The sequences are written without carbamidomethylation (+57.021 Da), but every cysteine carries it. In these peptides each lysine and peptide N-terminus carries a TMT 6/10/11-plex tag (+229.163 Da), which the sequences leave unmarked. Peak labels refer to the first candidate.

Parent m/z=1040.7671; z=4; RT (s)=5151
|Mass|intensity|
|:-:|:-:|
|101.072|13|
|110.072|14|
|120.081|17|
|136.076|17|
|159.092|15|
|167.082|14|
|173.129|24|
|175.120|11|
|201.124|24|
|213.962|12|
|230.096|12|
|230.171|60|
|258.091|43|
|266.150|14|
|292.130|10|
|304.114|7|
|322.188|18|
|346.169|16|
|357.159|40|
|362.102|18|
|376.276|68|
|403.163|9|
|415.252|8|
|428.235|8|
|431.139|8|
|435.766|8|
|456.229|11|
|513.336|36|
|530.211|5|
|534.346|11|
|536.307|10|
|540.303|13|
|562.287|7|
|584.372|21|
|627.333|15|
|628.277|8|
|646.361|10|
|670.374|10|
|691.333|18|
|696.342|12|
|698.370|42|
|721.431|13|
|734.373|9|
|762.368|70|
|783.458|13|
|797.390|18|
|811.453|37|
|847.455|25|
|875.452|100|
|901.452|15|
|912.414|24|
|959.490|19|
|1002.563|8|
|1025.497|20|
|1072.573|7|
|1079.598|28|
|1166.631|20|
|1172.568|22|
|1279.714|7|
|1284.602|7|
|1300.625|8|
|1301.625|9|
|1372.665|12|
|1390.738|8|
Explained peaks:
875.45 b6
762.37 b5
376.28 y1
230.17 whole tag
698.37 b5-CH4SO
357.16 int. PCV
811.45 b6-CH4SO
513.34 y2
1079.60 y7
847.46 a6
584.37 y3
1166.63 y8
691.33 b4
120.08 imm. F
136.08 imm. Y
159.09 imm. W
627.33 b4-CH4SO
110.07 imm. H
540.30 y7^2
721.43 y4
101.07 imm. Q
456.23 int. PCVV
734.37 a5
415.25 b2
431.14 int. GDEE
1390.74 y10-NH3
628.28 int. PCVVGD
1279.71 y9
304.11 int. TSD
562.29 b3
Best hit: GQM(+15.99)EAIPCVVGDEEVWTSDIQYQLSPFNHAHK
P(correct): 90%
Mods: oxidation on M3; Calculated mass: 4159.0185 Da; Mass error: +5.0 ppm; Explained intensity: 61%; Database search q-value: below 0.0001; Source protein: Delta-1-pyrroline-5-carboxylate dehydrogenase, mitochondrial (Aldh4a1, Q8CHT0); Protein's organism: Mus musculus; Measured neutral mass: 4159.039 Da

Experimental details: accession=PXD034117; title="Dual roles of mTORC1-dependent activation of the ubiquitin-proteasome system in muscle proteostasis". organism=Mus musculus. The sample: material: skeletal muscle. Digestion: trypsin. Data were collected on Q Exactive HF.